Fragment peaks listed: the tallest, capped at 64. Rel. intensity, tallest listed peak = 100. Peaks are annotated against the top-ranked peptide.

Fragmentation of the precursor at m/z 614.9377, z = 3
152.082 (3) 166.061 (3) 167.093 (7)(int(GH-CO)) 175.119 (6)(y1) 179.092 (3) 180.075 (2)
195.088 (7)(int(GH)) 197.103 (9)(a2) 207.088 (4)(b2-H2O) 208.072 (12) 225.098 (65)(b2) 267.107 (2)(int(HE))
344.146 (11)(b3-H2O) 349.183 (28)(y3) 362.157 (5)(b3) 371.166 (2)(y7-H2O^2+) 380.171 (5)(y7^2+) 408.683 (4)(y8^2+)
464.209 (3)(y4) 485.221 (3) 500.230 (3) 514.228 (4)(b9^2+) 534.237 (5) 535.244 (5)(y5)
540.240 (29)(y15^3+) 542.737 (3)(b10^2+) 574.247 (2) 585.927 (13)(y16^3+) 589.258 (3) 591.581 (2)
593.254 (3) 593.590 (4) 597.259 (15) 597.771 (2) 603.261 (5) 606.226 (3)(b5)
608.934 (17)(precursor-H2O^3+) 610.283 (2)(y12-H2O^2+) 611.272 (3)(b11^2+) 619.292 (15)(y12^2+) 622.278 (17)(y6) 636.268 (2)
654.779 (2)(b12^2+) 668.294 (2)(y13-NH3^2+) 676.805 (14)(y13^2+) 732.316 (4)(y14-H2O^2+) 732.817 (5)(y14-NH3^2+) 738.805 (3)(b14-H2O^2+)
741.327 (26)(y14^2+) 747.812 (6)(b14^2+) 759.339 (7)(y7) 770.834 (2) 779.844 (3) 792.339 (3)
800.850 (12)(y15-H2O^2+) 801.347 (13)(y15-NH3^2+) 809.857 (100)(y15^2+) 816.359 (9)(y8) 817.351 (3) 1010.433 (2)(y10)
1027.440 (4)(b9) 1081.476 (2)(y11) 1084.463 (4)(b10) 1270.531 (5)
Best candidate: SHHEDRAGHGHSADSSR (0.99)
PTMs: none
Chemical formula: C71H107N31O28
Precursor error: +0.6 ppm
Cleavages seen: 14 of 16
Source protein: Filaggrin (FLG, P20930)
Species: Homo sapiens
Neutral mass: 1841.791 Da
Stretches of unproven order: G8-H9

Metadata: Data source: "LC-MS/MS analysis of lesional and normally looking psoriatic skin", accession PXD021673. This sample is of Homo sapiens origin. Protein digestion was performed with trypsin. Precursors were fragmented using HCD; instrument: Q Exactive.